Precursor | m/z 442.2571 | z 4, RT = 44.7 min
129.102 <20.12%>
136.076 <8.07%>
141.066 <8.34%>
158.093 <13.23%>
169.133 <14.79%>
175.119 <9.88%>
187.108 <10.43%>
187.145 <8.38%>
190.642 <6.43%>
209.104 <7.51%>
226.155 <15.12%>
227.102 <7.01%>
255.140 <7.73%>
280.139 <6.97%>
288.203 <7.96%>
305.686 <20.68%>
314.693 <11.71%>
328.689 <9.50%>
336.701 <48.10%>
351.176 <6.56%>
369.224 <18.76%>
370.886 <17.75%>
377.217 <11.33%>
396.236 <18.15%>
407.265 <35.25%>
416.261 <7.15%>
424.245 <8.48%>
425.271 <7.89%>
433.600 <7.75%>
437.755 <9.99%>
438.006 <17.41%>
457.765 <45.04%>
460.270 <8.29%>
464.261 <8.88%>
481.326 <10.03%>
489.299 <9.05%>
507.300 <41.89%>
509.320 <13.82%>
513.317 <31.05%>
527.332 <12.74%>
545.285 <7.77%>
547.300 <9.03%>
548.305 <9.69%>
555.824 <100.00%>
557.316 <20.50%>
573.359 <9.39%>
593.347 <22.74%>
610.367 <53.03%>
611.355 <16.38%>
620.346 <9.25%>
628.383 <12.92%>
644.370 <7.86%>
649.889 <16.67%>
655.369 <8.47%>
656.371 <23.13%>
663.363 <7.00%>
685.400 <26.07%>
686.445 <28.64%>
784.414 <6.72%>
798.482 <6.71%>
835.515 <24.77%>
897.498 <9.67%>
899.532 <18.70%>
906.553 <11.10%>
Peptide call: RKLEEPVLEFRPPR
P(correct): 0.99
Elemental formula: C80H132N24O21
Precursor error: -0.3 ppm
Precursor neutral mass: 1764.999 Da
Peak labels:
y1-NH3: 158.093
y1: 175.119
b3-H2O 2+: 190.642
int. EP: 227.102
b5 2+: 328.689
y5 2+: 336.701
y3: 369.224
y9 3+: 370.886
b6 2+: 377.217
parent-H2O 4+: 437.755
parent-NH3 4+: 438.006
y7 2+: 457.765
y8 2+: 507.300
b4-H2O: 509.320
b4: 527.332
y9 2+: 555.824
y10 2+: 620.346
y5-NH3: 655.369
b5: 656.371
y6-NH3: 784.414
y7-NH3: 897.498

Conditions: The sample analysed here came from Homo sapiens. Experimental condition: strain: U2OS; treatment: hydroxyurea; time: 2 h; extract: His10-SUMO-2 conjugate purification (denaturing). Proteolytic enzyme: trypsin. Fragmentation: HCD.